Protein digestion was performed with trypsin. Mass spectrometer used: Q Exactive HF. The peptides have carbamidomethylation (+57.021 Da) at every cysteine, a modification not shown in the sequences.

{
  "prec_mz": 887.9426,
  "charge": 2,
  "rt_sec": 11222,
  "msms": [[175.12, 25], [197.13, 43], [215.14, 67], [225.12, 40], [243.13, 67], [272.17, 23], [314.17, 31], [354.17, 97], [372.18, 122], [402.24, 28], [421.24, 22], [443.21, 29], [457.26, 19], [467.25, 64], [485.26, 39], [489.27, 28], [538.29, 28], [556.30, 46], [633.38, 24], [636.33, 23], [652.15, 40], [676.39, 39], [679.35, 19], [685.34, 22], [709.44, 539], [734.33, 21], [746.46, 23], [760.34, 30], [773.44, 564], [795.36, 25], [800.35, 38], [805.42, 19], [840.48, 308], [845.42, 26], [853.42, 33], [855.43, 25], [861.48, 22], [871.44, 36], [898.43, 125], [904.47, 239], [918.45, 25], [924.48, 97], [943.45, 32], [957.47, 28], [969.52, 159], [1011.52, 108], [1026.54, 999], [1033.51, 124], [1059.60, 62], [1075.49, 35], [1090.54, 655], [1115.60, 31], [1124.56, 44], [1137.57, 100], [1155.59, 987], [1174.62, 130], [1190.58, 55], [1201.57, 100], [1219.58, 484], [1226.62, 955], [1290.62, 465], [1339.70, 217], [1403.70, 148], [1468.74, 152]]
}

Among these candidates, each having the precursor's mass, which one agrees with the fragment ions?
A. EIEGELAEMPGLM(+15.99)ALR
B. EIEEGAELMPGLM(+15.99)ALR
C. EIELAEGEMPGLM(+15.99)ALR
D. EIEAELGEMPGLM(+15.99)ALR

EIELAEGEMPGLM(+15.99)ALR, labeled C.

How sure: 0.99
Identified fragments:
mz,ion
175.12,y1
215.14,a2
225.12,b2-H2O
243.13,b2
314.17,internal-ELA
354.17,b3-H2O
372.18,b3
443.21,internal-ELAE
457.26,a4
467.25,b4-H2O
485.26,b4
538.29,b5-H2O
556.30,b5
676.39,y6
685.34,b6
709.44,y7-CH4SO
773.44,y7
840.48,y8-CH4SO
904.47,y8
969.52,y9-CH4SO
1026.54,y10-CH4SO
1033.51,y9
1090.54,y10
1155.59,y11-CH4SO
1201.57,y11-H2O
1219.58,y11
1226.62,y12-CH4SO
1290.62,y12
1339.70,y13-CH4SO
1403.70,y13
1468.74,y14-CH4SO